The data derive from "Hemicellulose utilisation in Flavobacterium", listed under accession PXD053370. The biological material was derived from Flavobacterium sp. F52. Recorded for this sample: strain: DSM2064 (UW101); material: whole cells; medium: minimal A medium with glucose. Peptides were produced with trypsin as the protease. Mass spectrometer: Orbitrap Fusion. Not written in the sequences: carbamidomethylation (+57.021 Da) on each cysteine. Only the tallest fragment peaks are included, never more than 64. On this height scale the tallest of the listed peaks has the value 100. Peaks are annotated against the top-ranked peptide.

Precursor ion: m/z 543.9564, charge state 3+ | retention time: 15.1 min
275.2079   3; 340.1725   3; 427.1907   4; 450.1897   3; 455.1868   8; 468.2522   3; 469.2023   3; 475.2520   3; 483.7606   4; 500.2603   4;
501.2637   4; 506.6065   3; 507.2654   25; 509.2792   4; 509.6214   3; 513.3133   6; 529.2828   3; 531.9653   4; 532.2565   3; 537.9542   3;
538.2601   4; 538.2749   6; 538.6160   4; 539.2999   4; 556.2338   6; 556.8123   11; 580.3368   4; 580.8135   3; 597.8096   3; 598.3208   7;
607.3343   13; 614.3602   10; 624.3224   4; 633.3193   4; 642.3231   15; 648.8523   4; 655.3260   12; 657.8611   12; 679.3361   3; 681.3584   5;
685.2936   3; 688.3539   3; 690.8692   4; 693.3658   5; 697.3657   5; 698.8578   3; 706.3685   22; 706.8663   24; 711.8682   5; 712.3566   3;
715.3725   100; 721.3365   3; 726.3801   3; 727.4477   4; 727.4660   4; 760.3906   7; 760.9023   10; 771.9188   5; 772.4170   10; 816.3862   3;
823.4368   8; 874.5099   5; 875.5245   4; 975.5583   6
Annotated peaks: 275.2079 is y2 +KK, 513.3133 is y4 +TH, 614.3602 is y5 +T, 727.4477 is y6 +I, 874.5099 is y7 +F, 975.5583 is y8 +T, 556.8123 is y9++ +H, 607.3343 is y10++ +T, 657.8611 is y11++ +T, 715.3725 is y12++ +D, 771.9188 is y13++ +I, 648.8523 is y11-H2O++, 706.3685 is y12-H2O++, 706.8663 is y12-NH3++, 537.9542 is prec-H2O+++, 538.2749 is prec-NH3+++, 455.1868 is internal DTTH, 468.2522 is internal TTHK
Rank 1: SIDTTHTFITTHKK
Chance of being right: 99%
Lower-ranked matches: none close
Molecular formula: C72H116N20O23 | Calculated mass: 1628.8522 Da | Precursor mass error: -3.0 ppm | Explained intensity: 51% | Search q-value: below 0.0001 | Precursor neutral mass: 1628.847 Da